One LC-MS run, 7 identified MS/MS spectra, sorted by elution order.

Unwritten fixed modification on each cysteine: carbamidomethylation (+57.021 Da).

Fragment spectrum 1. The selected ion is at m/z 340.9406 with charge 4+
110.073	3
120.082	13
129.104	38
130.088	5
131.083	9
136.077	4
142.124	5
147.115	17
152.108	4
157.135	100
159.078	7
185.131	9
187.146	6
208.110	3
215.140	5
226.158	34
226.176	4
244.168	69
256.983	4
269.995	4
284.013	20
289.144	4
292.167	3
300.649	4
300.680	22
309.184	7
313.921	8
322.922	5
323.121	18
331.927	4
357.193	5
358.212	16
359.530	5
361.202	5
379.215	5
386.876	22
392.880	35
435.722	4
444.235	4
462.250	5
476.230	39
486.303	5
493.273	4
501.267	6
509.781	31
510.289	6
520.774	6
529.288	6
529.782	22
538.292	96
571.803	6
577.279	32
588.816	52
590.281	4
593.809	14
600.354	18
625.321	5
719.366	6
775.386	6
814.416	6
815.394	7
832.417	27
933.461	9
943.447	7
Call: ALTGFRN[Deamidated]NKNPK, probability 0.95
Precursor mass error: +5.4 ppm
Assignments: a2 at 157.135 | y9++ at 538.292 | y2 at 244.168 | y10++ at 588.816 | internal-GFRN[Deamidated] at 476.230 | y1-H2O at 129.104 | y10+++ at 392.880 | y2-H2O at 226.158 | y8++ at 509.781 | y5++ at 300.680 | y9-NH3++ at 529.782 | y5 at 600.354 | y1 at 147.115 | y3 at 358.212 | imm F at 120.082 | b2 at 185.131 | internal-TG-CO at 131.083 | internal-TG at 159.078 | internal-LT-CO at 187.146 | y8-NH3++ at 501.267 | y1-NH3 at 130.088 | internal-TGFR at 462.250 | internal-GFR at 361.202 | internal-LT at 215.140 | internal-NKN at 357.193 | b9-H2O++ at 493.273 | y5-NH3++ at 292.167

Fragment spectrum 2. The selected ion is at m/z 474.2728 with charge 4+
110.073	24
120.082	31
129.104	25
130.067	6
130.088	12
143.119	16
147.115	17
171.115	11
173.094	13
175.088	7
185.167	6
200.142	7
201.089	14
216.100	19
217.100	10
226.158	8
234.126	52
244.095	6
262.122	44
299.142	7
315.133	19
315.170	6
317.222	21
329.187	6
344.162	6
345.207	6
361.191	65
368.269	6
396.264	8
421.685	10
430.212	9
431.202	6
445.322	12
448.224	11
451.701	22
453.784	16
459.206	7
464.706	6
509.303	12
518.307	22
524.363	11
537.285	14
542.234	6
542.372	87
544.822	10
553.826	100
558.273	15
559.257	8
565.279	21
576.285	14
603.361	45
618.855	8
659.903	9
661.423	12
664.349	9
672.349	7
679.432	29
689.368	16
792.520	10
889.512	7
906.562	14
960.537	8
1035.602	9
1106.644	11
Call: NFVSQIVAENLHPKGLK, probability 0.99
Precursor mass error: +7.8 ppm
Assignments: y10++ at 553.826 | y5 at 542.372 | b3 at 361.191 | a2 at 234.126 | y11++ at 603.361 | b2 at 262.122 | imm F at 120.082 | y6 at 679.432 | y1-H2O at 129.104 | imm H at 110.073 | y9++ at 518.307 | y3 at 317.222 | internal-SQ at 216.100 | internal-AEN at 315.133 | y1 at 147.115 | b6 at 689.368 | y8++ at 453.784 | internal-VA-CO at 143.119 | b5-H2O at 558.273 | b5 at 576.285 | internal-AE at 201.089 | y8 at 906.562 | internal-AE-CO at 173.094 | y1-NH3 at 130.088 | y9-H2O++ at 509.303 | y4 at 445.322 | b4 at 448.224 | internal-VA at 171.115 | y10 at 1106.644 | y7 at 792.520 | y10-H2O++ at 544.822 | y12++ at 659.903 | y9 at 1035.602 | b4-H2O at 430.212 | b5-NH3 at 559.257 | internal-PKGL at 396.264 | internal-PK at 226.158 | b6-NH3 at 672.349 | internal-EN at 244.095 | b4-NH3 at 431.202 | b3-NH3 at 344.162 | internal-VSQ at 315.170 | internal-SQI at 329.187

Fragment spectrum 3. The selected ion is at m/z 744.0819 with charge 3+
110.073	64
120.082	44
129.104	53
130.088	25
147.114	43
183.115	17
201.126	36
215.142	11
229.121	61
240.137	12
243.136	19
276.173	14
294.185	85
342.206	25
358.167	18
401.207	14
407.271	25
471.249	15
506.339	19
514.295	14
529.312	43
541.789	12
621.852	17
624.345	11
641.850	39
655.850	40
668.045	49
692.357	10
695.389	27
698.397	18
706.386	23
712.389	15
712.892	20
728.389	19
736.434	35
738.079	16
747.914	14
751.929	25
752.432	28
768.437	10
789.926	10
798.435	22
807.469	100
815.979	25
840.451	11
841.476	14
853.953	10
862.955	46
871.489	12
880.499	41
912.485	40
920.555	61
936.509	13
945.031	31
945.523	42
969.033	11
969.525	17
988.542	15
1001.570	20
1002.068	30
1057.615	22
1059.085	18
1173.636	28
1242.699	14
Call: LDLEEKLFGQHLATEVIFK, probability 0.99
Precursor mass error: +8.7 ppm
Assignments: y7 at 807.469 | y2 at 294.185 | imm H at 110.073 | b2 at 229.121 | y8 at 920.555 | y1-H2O at 129.104 | y17+++ at 668.045 | b15++ at 862.955 | imm F at 120.082 | y1 at 147.114 | y9++ at 529.312 | y15++ at 880.499 | b16++ at 912.485 | b11++ at 655.850 | a2 at 201.126 | y6 at 736.434 | y16++ at 945.031 | y17++ isotope at 1002.068 | b10 at 1173.636 | y13++ isotope at 752.432 | y12++ at 695.389 | y13++ at 751.929 | y14++ at 815.979 | b3 at 342.206 | y1-NH3 at 130.088 | y3 at 407.271 | y18+++ at 706.386 | b14++ at 798.435 | y9 at 1057.615 | b12++ isotope at 712.892 | y17++ at 1001.570 | y4 at 506.339 | internal-LE at 243.136 | b6 at 728.389 | internal-DLE at 358.167 | y18++ at 1059.085 | y11++ at 621.852 | p-H2O+++ at 738.079 | b12++ at 712.389 | b4 at 471.249 | b8 at 988.542 | b7 at 841.476 | y2-H2O at 276.173 | b13++ at 747.914 | y11 at 1242.699 | internal-ATEV at 401.207 | y16-NH3++ at 936.509 | y15-H2O++ at 871.489 | b17++ at 969.033 | internal-LE-CO at 215.142 | b15-H2O++ at 853.953 | b14-NH3++ at 789.926

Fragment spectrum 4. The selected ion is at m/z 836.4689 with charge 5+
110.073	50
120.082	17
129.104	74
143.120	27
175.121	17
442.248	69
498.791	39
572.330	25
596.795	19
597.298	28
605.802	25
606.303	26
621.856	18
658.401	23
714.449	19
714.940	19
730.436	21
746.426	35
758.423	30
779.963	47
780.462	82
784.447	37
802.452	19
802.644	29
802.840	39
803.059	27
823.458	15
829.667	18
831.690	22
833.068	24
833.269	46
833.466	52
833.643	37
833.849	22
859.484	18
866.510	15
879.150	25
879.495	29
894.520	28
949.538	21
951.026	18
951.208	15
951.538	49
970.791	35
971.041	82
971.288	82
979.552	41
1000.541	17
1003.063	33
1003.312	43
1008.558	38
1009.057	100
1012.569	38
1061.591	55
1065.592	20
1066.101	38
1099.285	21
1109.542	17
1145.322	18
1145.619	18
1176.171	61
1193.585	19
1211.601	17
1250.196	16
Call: GLKSNFVHLFVSTLHFPHEQKIKLYQDQLQKWIR, probability 0.90
Precursor mass error: +8.1 ppm
Assignments: b8++ at 442.248 | y18++ at 1176.171 | y25+++ at 1061.591 | y19+++ at 833.466 | imm H at 110.073 | p-NH3^5 isotope at 833.269 | y23+++ at 979.552 | b9++ at 498.791 | y24+++ at 1012.569 | y18+++ at 784.447 | b7 at 746.426 | a2 at 143.120 | b10++ at 572.330 | y20+++ at 879.150 | p-NH3^5 at 833.068 | y5 at 730.436 | y26+++ at 1099.285 | y32^5 at 802.452 | b11++ at 621.856 | imm F at 120.082 | y1 at 175.121 | y13++ at 866.510

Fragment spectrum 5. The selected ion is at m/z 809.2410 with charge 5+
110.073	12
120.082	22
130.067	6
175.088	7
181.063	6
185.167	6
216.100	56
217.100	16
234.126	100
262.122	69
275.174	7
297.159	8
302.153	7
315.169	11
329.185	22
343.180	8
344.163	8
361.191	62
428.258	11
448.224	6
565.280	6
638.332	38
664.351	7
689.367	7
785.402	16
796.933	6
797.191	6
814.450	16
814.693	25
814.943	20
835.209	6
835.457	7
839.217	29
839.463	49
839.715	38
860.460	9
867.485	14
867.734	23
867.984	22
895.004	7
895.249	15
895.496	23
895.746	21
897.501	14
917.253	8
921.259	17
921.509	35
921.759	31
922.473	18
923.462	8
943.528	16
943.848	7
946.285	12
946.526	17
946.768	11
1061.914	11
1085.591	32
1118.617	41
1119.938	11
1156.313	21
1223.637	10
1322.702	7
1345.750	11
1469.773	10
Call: NFVSQIVAENLHPKGLKSNFVHLFVSTLHFPHEQK, probability 0.90
Precursor mass error: +7.6 ppm
Assignments: a2 at 234.126 | b2 at 262.122 | b3 at 361.191 | internal-SQ at 216.100 | y29+++ at 1118.617 | y5 at 638.332 | y28+++ at 1085.591 | internal-SQI at 329.185 | imm F at 120.082 | y30+++ at 1156.313 | y7 at 922.473 | y6 at 785.402 | y23+++ at 897.501 | imm H at 110.073 | internal-VSQ at 315.169 | y23++ at 1345.750 | y27+++ at 1061.914 | internal-VSQI at 428.258 | y10 at 1223.637 | y12 at 1469.773 | y14++ at 860.460 | b3-NH3 at 344.163 | b3-H2O at 343.180 | internal-VSQ-H2O at 297.159 | y2 at 275.174 | y11 at 1322.702 | b6 at 689.367 | b4 at 448.224

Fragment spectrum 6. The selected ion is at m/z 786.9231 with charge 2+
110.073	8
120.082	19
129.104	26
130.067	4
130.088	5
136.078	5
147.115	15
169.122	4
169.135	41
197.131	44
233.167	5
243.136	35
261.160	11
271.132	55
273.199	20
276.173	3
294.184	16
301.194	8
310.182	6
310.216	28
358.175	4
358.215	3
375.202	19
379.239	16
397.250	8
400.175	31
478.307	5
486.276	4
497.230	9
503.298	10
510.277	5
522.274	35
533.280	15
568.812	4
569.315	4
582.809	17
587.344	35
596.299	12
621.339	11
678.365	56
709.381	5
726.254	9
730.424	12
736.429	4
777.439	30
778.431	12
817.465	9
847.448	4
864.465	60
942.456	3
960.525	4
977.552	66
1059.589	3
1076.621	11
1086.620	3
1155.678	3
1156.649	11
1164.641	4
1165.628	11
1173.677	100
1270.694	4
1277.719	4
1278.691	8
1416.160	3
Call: [Acetyl]-DLEPVLSVGVFNNK, probability 0.99
Precursor mass error: +7.7 ppm
Assignments: y11 at 1173.677 | y9 at 977.552 | y8 at 864.465 | y6 at 678.365 | b2 at 271.132 | internal-PV at 197.131 | internal-PV-CO at 169.135 | y11++ at 587.344 | a2 at 243.136 | y4 at 522.274 | b3 at 400.175 | y7 at 777.439 | internal-PVL at 310.216 | y1-H2O at 129.104 | y3 at 375.202 | imm F at 120.082 | y1 at 147.115 | b5 at 596.299 | y5 at 621.339 | y2 at 261.160 | y11-NH3 at 1156.649 | y10 at 1076.621 | b4 at 497.230 | internal-PVLS at 397.250 | b6 at 709.381 | y1-NH3 at 130.088 | y8-NH3 at 847.448 | y9-NH3 at 960.525 | y3-NH3 at 358.175 | y11-H2O at 1155.678 | y10-NH3 at 1059.589

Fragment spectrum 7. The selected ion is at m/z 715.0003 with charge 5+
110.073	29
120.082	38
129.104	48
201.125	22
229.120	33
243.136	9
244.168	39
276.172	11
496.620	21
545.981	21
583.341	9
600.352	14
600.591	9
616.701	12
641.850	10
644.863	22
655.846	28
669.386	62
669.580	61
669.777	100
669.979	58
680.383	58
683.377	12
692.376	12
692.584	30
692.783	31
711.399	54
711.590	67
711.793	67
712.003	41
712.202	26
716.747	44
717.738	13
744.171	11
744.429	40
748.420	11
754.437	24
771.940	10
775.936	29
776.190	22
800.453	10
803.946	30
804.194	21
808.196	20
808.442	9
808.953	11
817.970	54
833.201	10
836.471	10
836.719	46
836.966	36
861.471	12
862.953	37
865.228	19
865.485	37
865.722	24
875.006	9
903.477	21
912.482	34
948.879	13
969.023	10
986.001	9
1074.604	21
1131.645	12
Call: LDLEEKLFGQHLATEVIFKALTGFRNNKNPK, probability 0.90
Precursor mass error: +8.2 ppm
Assignments: p-NH3^5 at 711.590 | p-NH3^5 isotope at 711.793 | y12++ at 680.383 | y14++ at 817.970 | p-H2O^5 at 711.399 | y1-H2O at 129.104 | y19+++ at 716.747 | y13++ at 744.429 | y2 at 244.168 | imm F at 120.082 | b15++ at 862.953 | b16++ at 912.482 | b2 at 229.120 | imm H at 110.073 | b11++ at 655.846 | y20+++ at 754.437 | y11++ at 644.863 | a2 at 201.125 | y19++ at 1074.604 | b16-H2O++ at 903.477 | y13+++ at 496.620 | y5 at 600.352 | internal-FK at 276.172 | y14-H2O++ at 808.953 | b17++ at 969.023 | y15+++ at 583.341 | internal-LE at 243.136

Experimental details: Sample species: Homo sapiens. Digestion: trypsin. Acquired with HCD fragmentation.